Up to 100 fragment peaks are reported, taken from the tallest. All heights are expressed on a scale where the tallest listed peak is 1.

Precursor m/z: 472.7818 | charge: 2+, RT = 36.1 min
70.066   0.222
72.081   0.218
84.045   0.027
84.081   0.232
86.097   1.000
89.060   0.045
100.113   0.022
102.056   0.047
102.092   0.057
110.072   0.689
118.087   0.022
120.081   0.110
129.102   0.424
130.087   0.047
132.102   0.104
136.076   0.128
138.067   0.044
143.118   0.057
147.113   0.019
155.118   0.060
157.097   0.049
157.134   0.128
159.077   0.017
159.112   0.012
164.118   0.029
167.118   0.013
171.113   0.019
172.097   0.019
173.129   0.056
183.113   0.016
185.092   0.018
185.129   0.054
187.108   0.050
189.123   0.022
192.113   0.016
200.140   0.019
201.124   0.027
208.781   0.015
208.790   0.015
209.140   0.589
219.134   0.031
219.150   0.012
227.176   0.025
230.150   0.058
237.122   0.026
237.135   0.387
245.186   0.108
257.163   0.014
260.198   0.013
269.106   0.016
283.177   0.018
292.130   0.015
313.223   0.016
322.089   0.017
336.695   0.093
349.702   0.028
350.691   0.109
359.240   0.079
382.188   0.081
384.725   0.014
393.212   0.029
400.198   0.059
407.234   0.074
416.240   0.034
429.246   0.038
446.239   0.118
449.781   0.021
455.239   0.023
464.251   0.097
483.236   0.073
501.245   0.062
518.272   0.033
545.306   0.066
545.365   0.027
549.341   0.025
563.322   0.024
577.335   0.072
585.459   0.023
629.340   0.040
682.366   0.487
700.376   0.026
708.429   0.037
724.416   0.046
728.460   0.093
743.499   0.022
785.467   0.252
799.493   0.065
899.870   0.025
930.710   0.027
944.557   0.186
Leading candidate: HVYTKALL 0.99
Modified residues: none
Elemental formula: C45H73N11O11
Theoretical neutral mass: 943.5491 Da
Mass error: -0.1 ppm
Bond coverage: 6 of 7
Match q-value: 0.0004
Measured neutral mass: 943.549 Da
Residues whose order the peaks leave open: H1-V2
Fragment matches:
ion	m/z
y1	132.102
y2	245.186
y5	545.365
y6	708.429
b2	237.135
b3	400.198
b4	501.245
b5	629.340
b6	700.376
b6^2+	350.691
b7^2+	407.234
y2-H2O	227.176
b3-H2O	382.188
b4-H2O	483.236
b6-H2O	682.366
a2	209.140
p	944.557
internal-AL-CO	157.134
internal-AL	185.129
internal-KA	200.140
internal-TK	230.150
internal-KAL	313.223
internal-YTK	393.212
internal-YTKA	464.251
immonium V	72.081
immonium K-NH3	84.081
immonium L/I	86.097
immonium H	110.072
immonium Y	136.076

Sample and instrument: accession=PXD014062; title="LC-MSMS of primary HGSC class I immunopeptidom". Source species: Homo sapiens. Recorded for this sample: material: ovarian tumor tissue; clinical group: high-grade serous ovarian carcinoma; extract: MHC class I immunoprecipitated peptides (W6/32). The workflow contained no protease digestion step. Source instrument: Q Exactive HF.